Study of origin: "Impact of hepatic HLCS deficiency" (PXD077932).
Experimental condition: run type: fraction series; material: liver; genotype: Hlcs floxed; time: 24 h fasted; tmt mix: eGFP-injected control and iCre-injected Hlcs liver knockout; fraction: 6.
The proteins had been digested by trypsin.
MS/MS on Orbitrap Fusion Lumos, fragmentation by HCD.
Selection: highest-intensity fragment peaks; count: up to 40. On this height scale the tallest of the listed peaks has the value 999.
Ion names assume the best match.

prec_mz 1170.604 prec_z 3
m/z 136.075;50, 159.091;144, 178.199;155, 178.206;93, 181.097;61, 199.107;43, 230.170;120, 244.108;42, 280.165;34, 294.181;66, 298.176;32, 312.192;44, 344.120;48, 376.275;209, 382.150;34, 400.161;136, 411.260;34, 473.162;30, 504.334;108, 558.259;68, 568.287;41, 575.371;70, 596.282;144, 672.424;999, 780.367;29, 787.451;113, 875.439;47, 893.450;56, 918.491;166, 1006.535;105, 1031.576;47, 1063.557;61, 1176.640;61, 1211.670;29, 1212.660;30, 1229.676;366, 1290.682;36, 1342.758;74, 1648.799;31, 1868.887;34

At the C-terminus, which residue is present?
That is lysine (K).

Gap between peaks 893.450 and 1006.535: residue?
That is a gap of 113.085, so it matches leucine or isoleucine (L/I) (residue mass 113.084).

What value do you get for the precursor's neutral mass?
3508.790 Da, i.e. (m/z − 1.00728) × 3.

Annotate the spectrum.
376.275: y1, 504.334: y2, 575.371: y3, 672.424: y4, 787.451: y5, 918.491: y6, 1031.576: y7, 1229.676: y9, 1342.758: y10, 400.161: b3, 596.282: b5, 780.367: b7, 893.450: b8, 1006.535: b9, 1063.557: b10, 1176.640: b11, 1290.682: b12, 1648.799: b15, 1868.887: b17, 1211.670: y9-H2O, 1212.660: y9-NH3, 382.150: b3-H2O, 875.439: b8-H2O, 568.287: a5, 181.097: internal-PT-H2O, 199.107: internal-PT, 244.108: internal-GW, 280.165: internal-PSI-H2O, 294.181: internal-PVP, 298.176: internal-PSI, 312.192: internal-LPT, 344.120: internal-NND, 411.260: internal-PSII, 473.162: internal-NNDE, 558.259: internal-PTIMD, 136.075: Imm-Y, 159.091: Imm-W, 230.170: intact tag

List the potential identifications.
DFHPVPSIIGINNDEYGWILPTIMDPAQK[+229.1629]
Conf.: 0.99
Runners-up: none

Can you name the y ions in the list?
y1, y2, y3, y4, y5, y6, y7, y9 and y10.